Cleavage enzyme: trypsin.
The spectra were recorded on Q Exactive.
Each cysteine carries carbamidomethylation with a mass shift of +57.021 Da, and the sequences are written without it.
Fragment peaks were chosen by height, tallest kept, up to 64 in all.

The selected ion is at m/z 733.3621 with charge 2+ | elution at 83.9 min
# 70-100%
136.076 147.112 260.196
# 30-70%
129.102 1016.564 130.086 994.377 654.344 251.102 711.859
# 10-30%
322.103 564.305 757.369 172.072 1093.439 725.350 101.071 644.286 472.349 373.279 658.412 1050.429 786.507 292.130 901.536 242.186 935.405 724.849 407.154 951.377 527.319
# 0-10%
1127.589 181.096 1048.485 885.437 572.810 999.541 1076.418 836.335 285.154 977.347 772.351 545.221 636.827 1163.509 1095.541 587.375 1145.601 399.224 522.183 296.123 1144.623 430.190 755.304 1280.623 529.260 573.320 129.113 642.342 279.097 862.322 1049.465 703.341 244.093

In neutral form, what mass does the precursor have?
Evaluating 2 × (m/z − 1.00728) gives 1464.710 Da.

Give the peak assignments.
- 147.112: y1
- 260.196: y2
- 373.279: y3
- 472.349: y4
- 587.375: y5
- 658.412: y6
- 786.507: y7
- 901.536: y8
- 1016.564: y9
- 1144.623: y10
- 572.810: y10++
- 654.344: y11++
- 322.103: b2
- 994.377: b8
- 1093.439: b9
- 129.102: y1-H2O
- 130.086: y1-NH3
- 242.186: y2-H2O
- 999.541: y9-NH3
- 1127.589: y10-NH3
- 564.305: y10-NH3++
- 862.322: b7-NH3
- 977.347: b8-NH3
- 1076.418: b9-NH3
- 724.849: precursor-NH3++
- 244.093: internal QD
- 292.130: internal YQ
- 399.224: internal ADVI
- 407.154: internal YQD
- 430.190: internal DDKA
- 522.183: internal YQDD
- 101.071: imm Q
- 136.076: imm Y
- 725.350: precursor-NH3++ M+1

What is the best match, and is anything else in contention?
(carb)-DYQDDKADVILK 0.85

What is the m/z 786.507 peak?
The peak at m/z 786.507 belongs to y7, i.e. the last 7 residues (KADVILK), charge 1+.

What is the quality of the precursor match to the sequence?
The m/z calculates to 733.3621, so the error is 0.0 ppm.